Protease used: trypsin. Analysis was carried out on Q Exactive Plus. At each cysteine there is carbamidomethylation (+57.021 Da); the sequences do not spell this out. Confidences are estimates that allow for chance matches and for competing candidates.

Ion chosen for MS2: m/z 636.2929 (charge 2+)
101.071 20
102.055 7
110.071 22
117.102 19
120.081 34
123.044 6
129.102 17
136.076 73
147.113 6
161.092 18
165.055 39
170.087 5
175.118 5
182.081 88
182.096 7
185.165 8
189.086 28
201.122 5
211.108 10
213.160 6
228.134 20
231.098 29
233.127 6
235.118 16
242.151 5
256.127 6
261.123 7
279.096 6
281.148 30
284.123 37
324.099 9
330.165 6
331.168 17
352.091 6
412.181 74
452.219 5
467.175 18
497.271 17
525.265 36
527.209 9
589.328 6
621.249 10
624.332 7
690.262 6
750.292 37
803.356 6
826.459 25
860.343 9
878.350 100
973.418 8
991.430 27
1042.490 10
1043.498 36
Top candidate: TSYDPGEQIVY
Confidence: almost certain, 99%
Formula: C57H82N12O21
Theoretical neutral mass: 1270.5717 Da
Precursor error: -0.4 ppm
Bond coverage: 7 of 10
Measured neutral mass: 1270.571 Da
Fragment annotation:
mz,ion
101.071,imm Q
102.055,imm E
136.076,imm Y
161.092,a2
182.081,y1
185.165,internal IV-28
189.086,b2
213.160,internal IV
242.151,internal QI
279.096,internal YD
281.148,y2
284.123,internal PGE
412.181,internal PGEQ
467.175,b4
525.265,internal PGEQI
621.249,b6
624.332,internal PGEQIV
750.292,b7
860.343,b8-18
878.350,b8
973.418,b9-18
991.430,b9